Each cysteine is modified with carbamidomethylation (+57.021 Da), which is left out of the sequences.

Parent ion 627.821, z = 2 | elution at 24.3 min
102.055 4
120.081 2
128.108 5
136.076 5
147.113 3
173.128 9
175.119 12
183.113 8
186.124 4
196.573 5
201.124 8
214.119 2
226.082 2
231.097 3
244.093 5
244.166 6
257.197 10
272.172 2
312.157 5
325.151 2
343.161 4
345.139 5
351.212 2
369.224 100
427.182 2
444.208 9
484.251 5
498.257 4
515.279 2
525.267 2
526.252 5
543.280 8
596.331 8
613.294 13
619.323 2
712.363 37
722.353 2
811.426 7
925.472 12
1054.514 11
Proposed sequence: VTENVVEDPPR 0.99
PTMs: none
Chemical formula: C53H87N15O20
Calculated mass: 1253.6252 Da
Explained intensity: 85%
Bond coverage: 9 of 10
Taxon: Sordaria macrospora
Neutral mass: 1253.627 Da
Stretches of unproven order: V1-T2
Fragment annotation:
102.055	immonium E
173.128	a2
175.119	y1
183.113	b2-H2O
186.124	internal-NV-CO
201.124	b2
214.119	internal-NV
226.082	internal-EN-H2O
231.097	internal-TE
244.093	internal-EN
272.172	y2
312.157	b3-H2O
325.151	internal-ENV-H2O
343.161	internal-ENV
345.139	internal-TEN
351.212	y3-H2O
369.224	y3
427.182	b4-NH3
444.208	b4
484.251	y4
515.279	a5
525.267	b5-H2O
526.252	b5-NH3
543.280	b5
613.294	y5
712.363	y6
811.426	y7
925.472	y8
1054.514	y9

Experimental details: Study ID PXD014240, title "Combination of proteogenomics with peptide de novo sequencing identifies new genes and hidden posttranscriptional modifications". Sample origin: Sordaria macrospora. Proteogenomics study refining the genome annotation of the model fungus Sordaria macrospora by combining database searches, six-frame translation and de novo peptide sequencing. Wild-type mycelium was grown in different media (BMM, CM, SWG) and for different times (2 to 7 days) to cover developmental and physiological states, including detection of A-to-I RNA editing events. enzyme=trypsin.